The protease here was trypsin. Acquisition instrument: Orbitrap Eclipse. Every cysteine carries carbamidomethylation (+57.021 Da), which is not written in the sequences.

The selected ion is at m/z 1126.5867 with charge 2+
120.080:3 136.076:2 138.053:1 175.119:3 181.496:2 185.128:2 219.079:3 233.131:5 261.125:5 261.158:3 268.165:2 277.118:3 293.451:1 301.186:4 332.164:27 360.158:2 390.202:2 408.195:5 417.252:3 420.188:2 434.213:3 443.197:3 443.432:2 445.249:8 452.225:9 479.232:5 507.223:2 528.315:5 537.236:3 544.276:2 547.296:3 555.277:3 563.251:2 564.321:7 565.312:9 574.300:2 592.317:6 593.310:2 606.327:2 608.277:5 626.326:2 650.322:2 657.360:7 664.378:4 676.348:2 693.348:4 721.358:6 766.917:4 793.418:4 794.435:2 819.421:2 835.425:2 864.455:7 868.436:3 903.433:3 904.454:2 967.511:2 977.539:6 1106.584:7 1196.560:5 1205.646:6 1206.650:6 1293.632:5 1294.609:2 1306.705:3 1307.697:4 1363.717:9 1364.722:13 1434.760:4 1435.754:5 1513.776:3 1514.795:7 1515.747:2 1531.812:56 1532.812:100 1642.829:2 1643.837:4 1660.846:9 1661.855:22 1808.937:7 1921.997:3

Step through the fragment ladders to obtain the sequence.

The neutral mass is 2251.159 Da for the 2+ precursor at m/z 1126.5867.

From a start of water plus a proton (19.018), the y ions read from the C-terminal end:
y1 175.119: +156.101 = R
y3 452.225: +277.106 = a gap (could be N + Y, in either order)
y4 565.312: +113.087 = L/I
y5 664.378: +99.066 = V
y6 793.418: +129.040 = E
y7 864.455: +71.037 = A
y8 977.539: +113.084 = L/I
y9 1106.584: +129.045 = E
y10 1205.646: +99.062 = V
y11 1306.705: +101.059 = T
y12 1363.717: +57.012 = G
y13 1434.760: +71.043 = A
y14 1531.812: +97.052 = P
y15 1660.846: +129.034 = E
Delta (MH+ - last y): 591.32 = an unread stretch

Reading the b ions from the N-terminus, with a proton (1.007) as the start:
b2 185.128: +184.121 = a gap (could be A + L/I, in either order)
b3 332.164: +147.036 = M(+15.99)
b4 445.249: +113.085 = L/I
b5 592.317: +147.068 = F
b6 721.358: +129.041 = E

From these steps alone: <184.121>M(ox)LFEPAGTVELAEVL<277.106>R. L is written for L/I.

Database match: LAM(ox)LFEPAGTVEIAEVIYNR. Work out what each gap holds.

LA accounts for the 184.121 gap (calc. 184.121).
YN accounts for the 277.106 gap (calc. 277.106).
Total: 2251.156 Da calculated, 2251.159 Da from the precursor.

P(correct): 99%
Matched peaks: 120.08 = imm(F), 136.08 = imm(Y), 175.12 = y1, 185.13 = b2, 219.08 = internal AM(ox), 233.13 = internal M(ox)L-CO, 261.13 = internal M(ox)L, 261.16 = internal LF, 268.17 = b3-CH4SO, 277.12 = internal FE, 332.16 = b3, 390.20 = internal LFE, 408.20 = internal M(ox)LF, 417.25 = a4, 434.21 = y3-H2O, 445.25 = b4, 452.23 = y3, 479.23 = internal AM(ox)LF, 528.32 = b5-CH4SO, 537.24 = internal M(ox)LFE, 547.30 = y4-H2O, 555.28 = internal PAGTVE, 564.32 = a5, 565.31 = y4, 574.30 = b5-H2O, 592.32 = b5, 657.36 = b6-CH4SO, 664.38 = y5, 721.36 = b6, 793.42 = y6, 864.46 = y7, 904.45 = y16²⁺, 977.54 = y8, 1106.58 = y9, 1205.65 = y10, 1206.65 = y10 M+1, 1306.71 = y11, 1307.70 = y11 M+1, 1363.72 = y12, 1364.72 = y12 M+1, 1434.76 = y13, 1435.75 = y13 M+1, 1514.80 = y14-NH3, 1531.81 = y14, 1532.81 = y14 M+1, 1642.83 = y15-H2O, 1643.84 = y15-NH3, 1660.85 = y15